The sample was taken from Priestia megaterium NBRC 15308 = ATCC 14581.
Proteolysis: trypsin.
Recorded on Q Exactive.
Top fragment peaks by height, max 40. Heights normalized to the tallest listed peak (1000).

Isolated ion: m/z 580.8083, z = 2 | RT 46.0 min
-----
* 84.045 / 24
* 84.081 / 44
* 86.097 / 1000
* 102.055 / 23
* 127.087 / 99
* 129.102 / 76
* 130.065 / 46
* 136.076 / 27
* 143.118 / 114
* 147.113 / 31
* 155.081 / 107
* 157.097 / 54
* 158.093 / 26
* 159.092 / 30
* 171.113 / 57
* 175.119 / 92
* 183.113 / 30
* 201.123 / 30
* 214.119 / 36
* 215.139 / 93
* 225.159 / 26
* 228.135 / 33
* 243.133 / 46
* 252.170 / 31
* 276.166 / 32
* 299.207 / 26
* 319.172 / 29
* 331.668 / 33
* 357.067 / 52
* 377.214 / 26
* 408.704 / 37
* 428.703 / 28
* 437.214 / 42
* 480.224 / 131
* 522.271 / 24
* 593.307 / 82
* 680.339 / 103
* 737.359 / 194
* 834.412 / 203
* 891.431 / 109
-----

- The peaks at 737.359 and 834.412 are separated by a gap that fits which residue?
  The two peaks differ by 97.053; this matches proline (P), residue mass 97.053.

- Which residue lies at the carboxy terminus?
  Arginine, i.e. R.

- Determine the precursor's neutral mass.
  Evaluating 2 × (m/z − 1.00728) gives 1159.602 Da.

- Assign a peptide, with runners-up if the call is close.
  VGIGPGSICTTR [99%]

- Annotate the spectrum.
  86.097 (Imm-L/I); 834.412 (y8); 737.359 (y7); 480.224 (y4); 143.118 (internal GI-CO); 891.431 (y9); 155.081 (internal GP); 680.339 (y6); 127.087 (internal GP-CO); 175.119 (y1); 593.307 (y5); 129.102 (a2); 171.113 (internal GI); 157.097 (b2); 437.214 (y9-H2O++); 408.704 (y8-H2O++); 228.135 (internal GIG); 331.668 (y6-H2O++); 276.166 (y2); 252.170 (b3-H2O); 183.113 (internal SI-H2O); 201.123 (internal SI); 158.093 (y1-NH3); 377.214 (y3); 522.271 (y11-H2O++)

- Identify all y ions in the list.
  y1, y2, y3, y4, y5, y6, y7, y8 and y9.

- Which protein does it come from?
  Inosine-5'-monophosphate dehydrogenase (guaB, A0A0B6AHX8), residues 300 to 311.

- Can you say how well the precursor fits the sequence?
  A theoretical m/z of 580.8082 puts the error at +0.1 ppm.